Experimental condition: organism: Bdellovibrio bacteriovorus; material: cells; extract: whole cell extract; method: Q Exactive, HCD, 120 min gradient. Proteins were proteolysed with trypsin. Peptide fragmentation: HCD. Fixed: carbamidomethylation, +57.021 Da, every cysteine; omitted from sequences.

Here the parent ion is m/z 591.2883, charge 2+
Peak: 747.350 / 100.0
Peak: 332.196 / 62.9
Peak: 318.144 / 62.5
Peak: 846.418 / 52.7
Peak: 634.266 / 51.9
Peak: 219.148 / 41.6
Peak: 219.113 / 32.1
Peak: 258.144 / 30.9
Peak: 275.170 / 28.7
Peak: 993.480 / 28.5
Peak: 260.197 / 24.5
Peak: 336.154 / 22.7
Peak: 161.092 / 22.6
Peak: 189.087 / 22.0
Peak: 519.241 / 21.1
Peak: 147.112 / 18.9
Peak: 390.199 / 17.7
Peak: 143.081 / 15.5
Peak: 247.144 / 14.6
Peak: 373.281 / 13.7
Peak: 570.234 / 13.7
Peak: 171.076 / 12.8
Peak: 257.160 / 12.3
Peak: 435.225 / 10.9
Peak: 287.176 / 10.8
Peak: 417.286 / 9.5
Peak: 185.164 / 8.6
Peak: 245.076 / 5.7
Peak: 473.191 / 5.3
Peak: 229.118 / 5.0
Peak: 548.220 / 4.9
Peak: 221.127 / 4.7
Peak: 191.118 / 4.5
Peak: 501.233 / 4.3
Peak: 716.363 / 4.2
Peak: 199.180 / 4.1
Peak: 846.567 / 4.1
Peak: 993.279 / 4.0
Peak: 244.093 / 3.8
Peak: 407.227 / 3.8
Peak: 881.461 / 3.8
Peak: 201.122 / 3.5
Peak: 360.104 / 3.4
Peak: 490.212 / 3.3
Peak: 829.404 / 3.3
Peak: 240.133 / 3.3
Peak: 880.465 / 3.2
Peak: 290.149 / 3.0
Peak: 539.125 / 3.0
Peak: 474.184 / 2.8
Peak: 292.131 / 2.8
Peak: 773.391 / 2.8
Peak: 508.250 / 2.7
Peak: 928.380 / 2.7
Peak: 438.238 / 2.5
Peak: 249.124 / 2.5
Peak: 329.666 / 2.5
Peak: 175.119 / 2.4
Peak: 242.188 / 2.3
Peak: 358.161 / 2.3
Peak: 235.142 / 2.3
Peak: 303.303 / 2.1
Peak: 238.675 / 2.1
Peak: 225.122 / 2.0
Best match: STFVIDEDQK (99%)
Calculated monoisotopic mass: 1180.5612 Da
Precursor mass error: +0.7 ppm
Intensity explained: 69%
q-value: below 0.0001
Observed mass: 1180.562 Da
Fragment matches: {"147.112": "y1", "161.092": "a2", "171.076": "b2-H2O", "189.087": "b2", "201.122": "int ID-CO", "219.148": "int FV-CO", "221.127": "int TF-CO", "229.118": "int ID", "244.093": "int DQ", "245.076": "int DE", "247.144": "int FV", "249.124": "int TF", "257.160": "y2-H2O", "258.144": "y2-NH3", "275.170": "y2", "318.144": "b3-H2O", "336.154": "b3", "358.161": "int IDE", "360.104": "int DED", "390.199": "y3", "407.227": "a4", "435.225": "b4", "501.233": "y4-H2O", "519.241": "y4", "634.266": "y5", "747.350": "y6", "846.418": "y7", "993.480": "y8"}